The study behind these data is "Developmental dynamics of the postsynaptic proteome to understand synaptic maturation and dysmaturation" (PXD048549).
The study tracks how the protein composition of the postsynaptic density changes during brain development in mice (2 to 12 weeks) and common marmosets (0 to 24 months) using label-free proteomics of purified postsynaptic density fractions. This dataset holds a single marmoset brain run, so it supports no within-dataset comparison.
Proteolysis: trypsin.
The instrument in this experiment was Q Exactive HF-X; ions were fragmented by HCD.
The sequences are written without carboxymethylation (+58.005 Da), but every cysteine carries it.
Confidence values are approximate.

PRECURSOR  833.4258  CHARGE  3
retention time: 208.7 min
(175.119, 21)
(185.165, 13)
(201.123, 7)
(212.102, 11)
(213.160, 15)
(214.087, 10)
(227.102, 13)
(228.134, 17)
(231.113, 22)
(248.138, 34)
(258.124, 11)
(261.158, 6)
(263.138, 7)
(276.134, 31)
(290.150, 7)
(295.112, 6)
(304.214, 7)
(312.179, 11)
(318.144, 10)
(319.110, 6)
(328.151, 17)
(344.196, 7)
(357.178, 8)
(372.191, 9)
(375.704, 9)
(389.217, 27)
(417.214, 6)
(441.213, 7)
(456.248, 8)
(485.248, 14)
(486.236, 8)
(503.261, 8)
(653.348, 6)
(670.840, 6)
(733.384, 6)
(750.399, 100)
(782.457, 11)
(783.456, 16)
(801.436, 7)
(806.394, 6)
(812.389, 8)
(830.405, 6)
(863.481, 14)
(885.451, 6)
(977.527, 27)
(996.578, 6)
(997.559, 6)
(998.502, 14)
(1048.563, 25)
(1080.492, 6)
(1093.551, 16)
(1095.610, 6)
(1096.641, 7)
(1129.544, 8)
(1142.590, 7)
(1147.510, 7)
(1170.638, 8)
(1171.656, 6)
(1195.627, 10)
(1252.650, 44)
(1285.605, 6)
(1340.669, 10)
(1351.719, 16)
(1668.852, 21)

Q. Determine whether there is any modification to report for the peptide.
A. No, none to report.

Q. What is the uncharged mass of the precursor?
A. From (m/z − 1.00728) × 3 we get 2497.256 Da.

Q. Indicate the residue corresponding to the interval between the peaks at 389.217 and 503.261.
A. Observed difference: 114.044. Matching residue: asparagine (N). Residue mass: 114.043.

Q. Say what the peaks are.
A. {"y1": 175.119, "y2": 312.179, "y5": 653.348, "y6": 750.399, "y6(2+)": 375.704, "y7": 863.481, "y8": 977.527, "y9": 1048.563, "y10": 1195.627, "y11": 1252.650, "y12": 1351.719, "y15": 1668.852, "y16(2+)": 885.451, "y18(2+)": 998.502, "b2": 276.134, "b3": 389.217, "b4": 503.261, "b7": 830.405, "b2-H2O": 258.124, "b3-NH3": 372.191, "b4-H2O": 485.248, "b4-NH3": 486.236, "b7-H2O": 812.389, "a2": 248.138, "int(NP)": 212.102, "int(PE)": 227.102, "int(IN)": 228.134, "int(FI)": 261.158, "int(YV)": 263.138, "int(PGY)": 318.144, "int(PET)": 328.151, "int(PGYV)": 417.214}

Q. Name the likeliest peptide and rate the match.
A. QFINPETPGYVGFANLPNQVHR, 99%

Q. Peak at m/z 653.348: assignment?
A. What appears at m/z 653.348 is y5, namely the last 5 residues (NQVHR), charge 1+.

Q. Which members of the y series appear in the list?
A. y1, y2, y5, y6, y7, y8, y9, y10, y11, y12, y15, y16 and y18.

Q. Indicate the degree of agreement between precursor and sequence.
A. The calculated m/z equals 833.4240; accordingly, the error equals +2.1 ppm.

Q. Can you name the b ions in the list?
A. b2, b3, b4 and b7.